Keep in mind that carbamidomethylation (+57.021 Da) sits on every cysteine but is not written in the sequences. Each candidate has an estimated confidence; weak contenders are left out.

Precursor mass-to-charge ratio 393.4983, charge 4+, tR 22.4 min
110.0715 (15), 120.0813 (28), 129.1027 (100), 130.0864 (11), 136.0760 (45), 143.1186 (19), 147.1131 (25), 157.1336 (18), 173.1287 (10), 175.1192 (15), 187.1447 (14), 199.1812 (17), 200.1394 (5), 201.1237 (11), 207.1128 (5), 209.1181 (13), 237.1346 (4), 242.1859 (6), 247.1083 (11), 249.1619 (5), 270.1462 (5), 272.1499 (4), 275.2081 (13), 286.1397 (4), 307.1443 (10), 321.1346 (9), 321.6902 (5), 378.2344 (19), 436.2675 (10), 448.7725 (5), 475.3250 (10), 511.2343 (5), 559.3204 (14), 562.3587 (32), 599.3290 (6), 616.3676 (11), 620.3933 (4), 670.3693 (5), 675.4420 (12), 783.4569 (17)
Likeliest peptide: LAKVHAYIISSLKK 0.99
Molecular formula: C74H127N19O18; Theoretical neutral mass: 1569.9606 Da; Explained intensity: 55%; Cleavages seen: 7 of 13; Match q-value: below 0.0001; Neutral mass: 1569.964 Da; Residues the ladder does not order: L1-A6, S11-L12
What each peak is:
110.0715 15 H immonium
120.0813 28 none
129.1027 100 y1-H2O+
130.0864 11 y1-NH3+
136.0760 45 Y immonium
143.1186 19 none
147.1131 25 y1+
157.1336 18 a2+
173.1287 10 none
175.1192 15 none
187.1447 14 none
199.1812 17 none
200.1394 5 none
201.1237 11 none
207.1128 5 none
209.1181 13 none
237.1346 4 none
242.1859 6 none
247.1083 11 none
249.1619 5 none
270.1462 5 none
272.1499 4 none
275.2081 13 y2+
286.1397 4 none
307.1443 10 none
321.1346 9 none
321.6902 5 none
378.2344 19 none
436.2675 10 int(AKVH)
448.7725 5 b8++
475.3250 10 y4+
511.2343 5 none
559.3204 14 none
562.3587 32 y5+
599.3290 6 none
616.3676 11 none
620.3933 4 b6+
670.3693 5 none
675.4420 12 y6+
783.4569 17 b7+

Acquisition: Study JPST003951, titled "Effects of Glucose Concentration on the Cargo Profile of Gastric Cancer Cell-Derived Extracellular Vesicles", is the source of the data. The origin of the sample is Mus musculus. The study asks how glucose availability shapes the cargo of extracellular vesicles released by gastric cancer cells. GAN-KP mouse gastric cancer cells were cultured in normal glucose, high glucose or long-term high glucose (a model of chronic diabetes), and EVs from the conditioned media were profiled by proteomics and transcriptomics. Recorded for this sample: strain: GAN-KP gastric cancer cells; material: extracellular vesicles from conditioned medium. Peptides were produced with trypsin as the protease. The measurements were made on Q Exactive.